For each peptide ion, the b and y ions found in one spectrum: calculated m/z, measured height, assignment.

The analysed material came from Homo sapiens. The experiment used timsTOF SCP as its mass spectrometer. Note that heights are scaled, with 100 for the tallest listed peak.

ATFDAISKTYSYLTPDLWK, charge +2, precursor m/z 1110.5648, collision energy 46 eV
333.192 98 y2
435.187 68 b4
446.276 37 y3
506.225 92 b5
619.309 97 b6
658.356 100 y5
759.404 54 y6
872.488 88 y7
935.483 56 b9

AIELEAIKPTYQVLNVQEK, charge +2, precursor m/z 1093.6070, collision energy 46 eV
314.171 74 b3
404.214 100 y3
503.282 48 y4
556.298 59 b5
617.325 11 y5
627.335 83 b6
730.409 18 y6
740.419 24 b7

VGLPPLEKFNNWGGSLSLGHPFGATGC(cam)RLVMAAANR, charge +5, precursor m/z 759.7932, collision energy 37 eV
270.181 21 b3
360.199 83 y3
367.234 66 b4
431.236 59 y4
502.273 41 y5
548.313 69 b10(2+)
581.303 67 y10(2+)
633.314 29 y6
660.337 61 y12(2+)
724.366 56 y14(2+)
732.382 48 y7
797.901 41 y15(2+)
798.912 10 b15(2+)
834.508 10 b8
845.466 100 y8
846.427 61 y16(2+)
943.467 31 y18(2+)
1000.009 26 y19(2+)
1043.525 19 y20(2+)
1218.619 65 y11

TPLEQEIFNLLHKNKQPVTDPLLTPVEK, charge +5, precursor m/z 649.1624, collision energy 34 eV
276.155 57 y2
287.166 34 y5(2+)
312.192 42 b3
375.224 100 y3
400.250 34 y7(2+)
441.234 18 b4
448.776 41 y8(2+)
472.277 84 y4
569.293 21 b5
573.324 59 y5
686.408 77 y6
698.336 16 b6
718.383 16 b12(2+)
799.492 28 y7
811.420 39 b7
896.545 37 y8
904.020 28 y16(2+)
958.488 31 b8
967.528 22 b16(2+)
1072.531 12 b9

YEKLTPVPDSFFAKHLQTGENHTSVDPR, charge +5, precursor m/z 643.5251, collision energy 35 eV
272.172 100 y2
287.153 9 y5(2+)
293.113 2 b2
318.174 12 b5(2+)
366.700 8 b6(2+)
387.199 16 y3
406.206 11 y7(2+)
416.234 12 b7(2+)
421.208 2 b3
463.228 6 y8(2+)
486.267 6 y4
522.274 9 b9(2+)
534.292 1 b4
556.260 6 y10(2+)
565.790 14 b10(2+)
573.299 7 y5
635.340 33 b5
670.813 6 y12(2+)
674.347 9 y6
727.355 13 y13(2+)
732.393 6 b6
748.377 8 b13(2+)
795.885 9 y14(2+)
811.406 8 y7
831.461 10 b7
925.449 3 y8
968.985 7 y17(2+)
1043.541 5 b9
1054.491 6 y9
1340.659 2 y24(2+)

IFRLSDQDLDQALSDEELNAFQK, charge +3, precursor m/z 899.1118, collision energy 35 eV
261.160 49 b2
275.171 75 y2
366.706 41 b6(2+)
417.261 66 b3
422.240 45 y3
488.248 62 b8(2+)
493.277 76 y4
530.345 22 b4
544.790 60 b9(2+)
590.778 41 y10(2+)
602.304 71 b10(2+)
607.320 67 y5
617.377 47 b5
647.320 57 y11(2+)
666.333 68 b11(2+)
701.852 100 b12(2+)
720.404 77 y6
732.404 54 b6
746.868 45 y13(2+)
758.394 90 b13(2+)
801.910 57 b14(2+)
849.446 40 y7
859.423 35 b15(2+)
860.462 7 b7
860.923 31 y15(2+)
923.945 49 b16(2+)
975.489 8 b8
978.489 34 y8
988.466 50 b17(2+)
1083.495 40 y19(2+)
1088.573 15 b9
1093.516 29 y9
1180.548 19 y10
1203.600 18 b10
1364.669 19 y12

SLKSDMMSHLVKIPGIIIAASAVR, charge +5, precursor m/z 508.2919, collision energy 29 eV
274.187 100 y2
345.224 95 y3
416.250 66 b4
432.257 41 y4
503.294 89 y5
531.277 84 b5
565.770 83 b10(2+)
574.331 86 y6
679.352 92 b12(2+)
880.390 50 b8
1017.449 14 b9

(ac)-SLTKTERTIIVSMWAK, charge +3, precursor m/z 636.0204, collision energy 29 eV
218.150 63 y2
243.134 30 b2
344.182 41 b3
404.229 52 y3
429.738 60 b7(2+)
472.277 31 b4
474.273 70 y8(2+)
480.261 79 b8(2+)
535.270 51 y4
536.803 50 b9(2+)
573.324 53 b5
593.346 84 b10(2+)
602.847 74 y10(2+)
622.302 69 y5
642.880 54 b11(2+)
667.368 56 y11(2+)
686.396 55 b12(2+)
717.892 100 y12(2+)
721.370 43 y6
751.916 36 b13(2+)
781.940 80 y13(2+)
832.464 47 y14(2+)
834.454 69 y7
844.956 73 b14(2+)
858.468 36 b7
880.474 37 b15(2+)
947.538 88 y8
1048.586 7 y9
1072.600 24 b9
1502.825 37 b13

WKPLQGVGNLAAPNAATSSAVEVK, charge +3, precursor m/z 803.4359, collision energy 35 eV
246.181 6 y2
315.182 23 b2
375.224 19 y3
446.243 30 y9(2+)
490.769 33 b9(2+)
525.318 43 b4
538.783 21 y11(2+)
545.329 19 y5
547.311 20 b10(2+)
582.830 23 b11(2+)
587.309 100 y12(2+)
618.348 23 b12(2+)
622.828 33 y13(2+)
632.361 14 y6
653.377 14 b5
710.398 13 b6
719.393 35 y7
723.896 8 b14(2+)
759.415 22 b15(2+)
794.933 12 b16(2+)
800.420 20 y17(2+)
809.467 29 b7
820.441 16 y8
845.457 16 b17(2+)
866.488 15 b8
891.478 18 y9
962.515 12 y10
980.531 19 b9
1082.063 19 b22(2+)
1093.615 4 b10
1164.652 12 b11
1173.611 22 y12
1235.690 25 b12

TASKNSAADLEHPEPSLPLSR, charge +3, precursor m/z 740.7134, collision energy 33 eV
262.151 63 y2
472.288 55 y4
498.280 82 y9(2+)
502.262 59 b5
566.809 30 y10(2+)
589.294 62 b6
613.294 90 b12(2+)
726.342 100 b14(2+)
745.386 90 y13(2+)
769.457 37 y7
816.423 56 y15(2+)
916.961 38 y17(2+)
995.552 46 y9
1088.522 56 b11

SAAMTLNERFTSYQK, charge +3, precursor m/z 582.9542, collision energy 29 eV
230.114 24 b3
275.171 47 y2
361.154 21 b4
438.235 29 y3
462.202 21 b5
465.246 26 y7(2+)
525.267 10 y4
529.767 14 y8(2+)
586.788 80 y9(2+)
626.314 30 y5
643.330 47 y10(2+)
655.314 52 b12(2+)
693.854 81 y11(2+)
759.375 50 y12(2+)
773.383 5 y6
794.893 100 y13(2+)
830.412 17 y14(2+)
929.484 26 y7
1058.526 19 y8
1121.541 21 b10
1309.620 10 b12

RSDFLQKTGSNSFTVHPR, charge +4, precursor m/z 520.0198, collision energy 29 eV
205.119 11 y3(2+)
272.172 49 y2
359.167 83 b3
374.193 8 b6(2+)
378.711 50 y6(2+)
409.231 80 y3
422.227 20 y7(2+)
479.249 23 y8(2+)
488.764 38 b8(2+)
506.236 100 b4
508.299 41 y4
517.275 25 b9(2+)
522.765 21 y9(2+)
551.275 28 y10(2+)
560.791 16 b10(2+)
601.799 30 y11(2+)
609.347 88 y5
619.320 77 b5
661.328 33 b12(2+)
665.847 30 y12(2+)
734.863 24 b13(2+)
747.378 59 b6
756.415 29 y6
843.447 12 y7
875.473 11 b7
1033.542 16 b9